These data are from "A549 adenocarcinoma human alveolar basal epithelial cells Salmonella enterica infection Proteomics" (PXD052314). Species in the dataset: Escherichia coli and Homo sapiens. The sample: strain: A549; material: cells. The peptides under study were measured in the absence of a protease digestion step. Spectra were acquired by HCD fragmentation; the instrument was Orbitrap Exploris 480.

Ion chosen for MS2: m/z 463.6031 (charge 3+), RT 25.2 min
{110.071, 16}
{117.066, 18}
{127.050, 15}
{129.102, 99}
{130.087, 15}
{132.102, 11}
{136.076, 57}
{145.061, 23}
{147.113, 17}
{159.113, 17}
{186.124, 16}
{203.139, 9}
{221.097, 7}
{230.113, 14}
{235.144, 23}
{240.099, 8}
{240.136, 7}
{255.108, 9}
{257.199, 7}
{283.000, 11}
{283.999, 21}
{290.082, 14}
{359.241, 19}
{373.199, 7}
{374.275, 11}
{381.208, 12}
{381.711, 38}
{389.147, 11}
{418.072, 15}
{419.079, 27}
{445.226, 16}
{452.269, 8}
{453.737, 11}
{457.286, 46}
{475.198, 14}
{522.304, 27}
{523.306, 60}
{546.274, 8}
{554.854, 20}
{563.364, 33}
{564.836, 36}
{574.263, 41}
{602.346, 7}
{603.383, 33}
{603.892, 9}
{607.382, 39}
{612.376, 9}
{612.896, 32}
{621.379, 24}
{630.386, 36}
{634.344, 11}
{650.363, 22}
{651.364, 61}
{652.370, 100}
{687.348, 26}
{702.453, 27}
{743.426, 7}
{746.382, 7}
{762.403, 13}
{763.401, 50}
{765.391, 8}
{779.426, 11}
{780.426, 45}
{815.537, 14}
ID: GKDCAVIVTQKKV - 90%
Formula: C60H109N17O18S; Calculated mass: 1387.7857 Da; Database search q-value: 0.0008; Source protein: Proteasome subunit alpha type-6 (PSMA6, P60900); Stretches of unproven order: G1-K2, D3-A5, T9-Q10, K11-V13
Identified fragments:
* 186.124 = b2
* 374.275 = y3
* 475.198 = b5
* 546.274 = a6
* 574.263 = b6
* 602.346 = y11(2+)
* 603.383 = y5
* 687.348 = b7
* 702.453 = y6
* 815.537 = y7